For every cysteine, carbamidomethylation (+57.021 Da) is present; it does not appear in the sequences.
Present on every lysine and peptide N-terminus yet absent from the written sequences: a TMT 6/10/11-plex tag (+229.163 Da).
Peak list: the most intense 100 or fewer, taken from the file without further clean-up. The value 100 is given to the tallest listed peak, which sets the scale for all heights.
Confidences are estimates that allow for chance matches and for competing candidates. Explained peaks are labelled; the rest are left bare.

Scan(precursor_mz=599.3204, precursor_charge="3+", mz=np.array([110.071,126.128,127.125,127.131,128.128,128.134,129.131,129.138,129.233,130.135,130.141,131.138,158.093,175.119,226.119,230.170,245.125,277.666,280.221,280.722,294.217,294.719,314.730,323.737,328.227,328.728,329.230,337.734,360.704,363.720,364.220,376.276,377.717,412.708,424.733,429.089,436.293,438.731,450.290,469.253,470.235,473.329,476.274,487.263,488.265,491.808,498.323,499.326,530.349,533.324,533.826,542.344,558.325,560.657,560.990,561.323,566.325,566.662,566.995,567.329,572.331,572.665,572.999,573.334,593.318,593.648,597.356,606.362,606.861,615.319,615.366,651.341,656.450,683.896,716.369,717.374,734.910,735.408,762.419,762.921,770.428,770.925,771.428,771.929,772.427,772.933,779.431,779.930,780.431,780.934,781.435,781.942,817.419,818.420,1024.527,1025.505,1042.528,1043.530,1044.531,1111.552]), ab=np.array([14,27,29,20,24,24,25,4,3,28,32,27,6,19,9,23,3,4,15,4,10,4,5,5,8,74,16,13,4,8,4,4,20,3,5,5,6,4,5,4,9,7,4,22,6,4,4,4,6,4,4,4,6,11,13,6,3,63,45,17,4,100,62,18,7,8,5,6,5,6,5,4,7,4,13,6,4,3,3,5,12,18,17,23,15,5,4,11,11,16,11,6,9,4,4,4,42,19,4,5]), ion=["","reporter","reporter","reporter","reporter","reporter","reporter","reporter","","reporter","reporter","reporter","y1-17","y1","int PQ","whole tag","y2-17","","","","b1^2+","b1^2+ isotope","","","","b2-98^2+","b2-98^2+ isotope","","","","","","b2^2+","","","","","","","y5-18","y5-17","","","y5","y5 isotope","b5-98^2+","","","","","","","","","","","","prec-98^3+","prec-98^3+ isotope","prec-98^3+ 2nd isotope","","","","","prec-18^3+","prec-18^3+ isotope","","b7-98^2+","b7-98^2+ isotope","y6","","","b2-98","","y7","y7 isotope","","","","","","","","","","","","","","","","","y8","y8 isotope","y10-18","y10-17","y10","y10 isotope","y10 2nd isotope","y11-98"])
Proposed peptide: KS[+79.9663]PQTTQPGASR, 0.99
Formula: C67[13C]8H129N20[15N]2O26P
Theoretical neutral mass: 1794.9395 Da
Precursor error: -0.1 ppm
Intensity explained: 57%
Backbone bonds with an ion: 7 of 11
Residues the ladder does not order: P3-Q4, P8-S11

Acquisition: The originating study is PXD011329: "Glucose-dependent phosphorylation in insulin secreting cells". Taxon: Rattus norvegicus. Recorded for this sample: strain: INS-1E; material: cell lysate; medium: Krebs-Ringer bicarbonate HEPES buffer; extract: TiO2 phosphopeptide-enriched; multiplexed conditions: high glucose 16.7 mM and low glucose 2.5 mM at 5, 30 and 60 min. Digested with trypsin. Acquisition was done on LTQ Orbitrap Elite.